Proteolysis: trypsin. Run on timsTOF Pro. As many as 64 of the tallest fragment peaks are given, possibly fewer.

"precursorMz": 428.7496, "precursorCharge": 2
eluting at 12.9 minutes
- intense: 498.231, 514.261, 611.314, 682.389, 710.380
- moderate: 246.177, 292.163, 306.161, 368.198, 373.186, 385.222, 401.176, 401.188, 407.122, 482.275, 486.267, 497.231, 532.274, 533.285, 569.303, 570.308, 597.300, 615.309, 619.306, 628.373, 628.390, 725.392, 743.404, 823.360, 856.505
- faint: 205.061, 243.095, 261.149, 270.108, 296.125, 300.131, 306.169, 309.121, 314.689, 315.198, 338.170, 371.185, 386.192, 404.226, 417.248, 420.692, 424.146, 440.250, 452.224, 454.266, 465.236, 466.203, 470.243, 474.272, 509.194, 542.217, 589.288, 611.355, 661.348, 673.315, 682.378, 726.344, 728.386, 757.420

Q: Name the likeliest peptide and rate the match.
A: LDREPVK
ID confidence: secure
Alternative assignments: none close

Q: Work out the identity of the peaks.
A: y2 246.177, y5 628.373, y5^2 314.689, y6 743.404, b3 385.222, b4 514.261, b5 611.314, b5^2 306.161, b6 710.380, y4-H2O 454.266, y5-NH3 611.355, y6-H2O 725.392, b4-NH3 497.231, a4 486.267, a6 682.389, DRE internal 401.176, REPV internal 482.275, DREP internal 498.231

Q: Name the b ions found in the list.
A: b3, b4, b5 and b6.

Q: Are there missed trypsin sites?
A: Number missed: 1, directly after R3.